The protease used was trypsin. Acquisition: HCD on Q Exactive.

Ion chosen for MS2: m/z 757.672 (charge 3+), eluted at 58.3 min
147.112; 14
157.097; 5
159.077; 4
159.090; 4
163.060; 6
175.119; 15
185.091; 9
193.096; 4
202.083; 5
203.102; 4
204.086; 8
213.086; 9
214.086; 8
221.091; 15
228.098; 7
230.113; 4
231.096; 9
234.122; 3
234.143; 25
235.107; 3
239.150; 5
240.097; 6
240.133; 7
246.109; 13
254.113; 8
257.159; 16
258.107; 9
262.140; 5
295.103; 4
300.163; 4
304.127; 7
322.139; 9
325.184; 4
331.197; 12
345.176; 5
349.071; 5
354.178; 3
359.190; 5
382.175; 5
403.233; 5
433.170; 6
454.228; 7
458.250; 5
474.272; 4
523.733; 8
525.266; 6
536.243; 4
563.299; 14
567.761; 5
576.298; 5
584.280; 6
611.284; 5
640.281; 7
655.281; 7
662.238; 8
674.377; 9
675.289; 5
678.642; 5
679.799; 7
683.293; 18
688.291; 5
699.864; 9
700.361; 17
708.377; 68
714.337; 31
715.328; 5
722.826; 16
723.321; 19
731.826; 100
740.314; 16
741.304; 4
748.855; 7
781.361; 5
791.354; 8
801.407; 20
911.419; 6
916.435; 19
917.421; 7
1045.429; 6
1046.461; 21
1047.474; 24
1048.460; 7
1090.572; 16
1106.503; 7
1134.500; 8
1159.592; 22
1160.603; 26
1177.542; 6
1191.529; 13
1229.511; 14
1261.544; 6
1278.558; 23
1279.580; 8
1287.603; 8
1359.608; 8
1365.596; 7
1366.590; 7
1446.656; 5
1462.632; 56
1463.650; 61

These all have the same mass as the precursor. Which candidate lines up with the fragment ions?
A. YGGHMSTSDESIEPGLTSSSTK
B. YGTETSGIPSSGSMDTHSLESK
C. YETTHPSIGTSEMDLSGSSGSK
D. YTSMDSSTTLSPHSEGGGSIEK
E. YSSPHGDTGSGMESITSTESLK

B, namely YGTETSGIPSSGSMDTHSLESK.

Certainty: 99%
Interpreted peaks:
- 147.112: y1
- 193.096: a2
- 221.091: b2
- 228.098: TSG-H2O internal
- 234.143: y2
- 246.109: TSG internal
- 304.127: b3-H2O
- 322.139: b3
- 345.176: y3-H2O
- 359.190: TSGI internal
- 433.170: b4-H2O
- 563.299: y5
- 567.761: y10++
- 683.293: y13++
- 700.361: y6
- 722.826: y14-H2O++
- 723.321: y14-H2O++ isotope
- 731.826: y14++
- 791.354: b8-H2O
- 801.407: y7
- 916.435: y8
- 1047.474: y9
- 1134.500: y10
- 1191.529: y11
- 1261.544: y12-NH3
- 1278.558: y12
- 1365.596: y13
- 1366.590: y13 isotope
- 1462.632: y14